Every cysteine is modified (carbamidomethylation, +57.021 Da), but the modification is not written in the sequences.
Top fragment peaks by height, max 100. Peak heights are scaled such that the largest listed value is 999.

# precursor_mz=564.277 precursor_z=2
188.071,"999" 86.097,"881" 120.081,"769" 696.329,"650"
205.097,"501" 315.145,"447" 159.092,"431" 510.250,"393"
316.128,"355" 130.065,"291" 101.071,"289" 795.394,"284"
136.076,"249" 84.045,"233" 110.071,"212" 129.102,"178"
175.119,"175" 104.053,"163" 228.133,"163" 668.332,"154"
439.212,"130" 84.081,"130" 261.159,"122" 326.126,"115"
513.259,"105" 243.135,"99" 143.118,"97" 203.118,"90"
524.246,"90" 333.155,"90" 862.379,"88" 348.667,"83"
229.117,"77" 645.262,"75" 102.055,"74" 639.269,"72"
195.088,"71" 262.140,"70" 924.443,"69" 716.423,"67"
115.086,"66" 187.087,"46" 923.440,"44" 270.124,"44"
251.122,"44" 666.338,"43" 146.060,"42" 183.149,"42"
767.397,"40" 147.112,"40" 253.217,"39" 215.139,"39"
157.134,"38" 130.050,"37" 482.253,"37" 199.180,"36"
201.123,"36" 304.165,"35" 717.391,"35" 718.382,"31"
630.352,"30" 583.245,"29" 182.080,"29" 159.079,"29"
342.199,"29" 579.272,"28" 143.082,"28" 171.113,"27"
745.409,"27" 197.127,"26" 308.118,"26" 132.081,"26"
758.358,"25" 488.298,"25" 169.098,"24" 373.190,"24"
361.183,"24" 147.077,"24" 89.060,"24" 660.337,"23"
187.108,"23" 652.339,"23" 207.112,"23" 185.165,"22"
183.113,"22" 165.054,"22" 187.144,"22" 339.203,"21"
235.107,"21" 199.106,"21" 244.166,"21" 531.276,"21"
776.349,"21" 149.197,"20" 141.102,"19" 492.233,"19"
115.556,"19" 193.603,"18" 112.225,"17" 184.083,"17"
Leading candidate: HGMLAWVQW - secure
Mods: none | Calculated monoisotopic mass: 1126.5382 Da | Bonds covered: 7 of 8 | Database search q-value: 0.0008 | Residues the ladder does not order: H1-G2
Ions assigned: y1 = 205.097 | y2 = 333.155 | b2 = 195.088 | b3 = 326.126 | b4 = 439.212 | b5 = 510.250 | b6 = 696.329 | b6++ = 348.667 | b7 = 795.394 | y1-H2O = 187.087 | y2-H2O = 315.145 | y2-NH3 = 316.128 | b3-H2O = 308.118 | b5-H2O = 492.233 | a5 = 482.253 | a6 = 668.332 | a7 = 767.397 | GMLA internal = 373.190 | Q-NH3 immonium = 84.045 | L/I immonium = 86.097 | Q immonium = 101.071 | M immonium = 104.053 | H immonium = 110.071 | W immonium = 159.092

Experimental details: The sample under study is from Nematostella vectensis. Digested with trypsin. Measurements were performed with Q Exactive as the instrument. Fragment peaks have been charge-reduced to 1+ wherever their charge could be determined.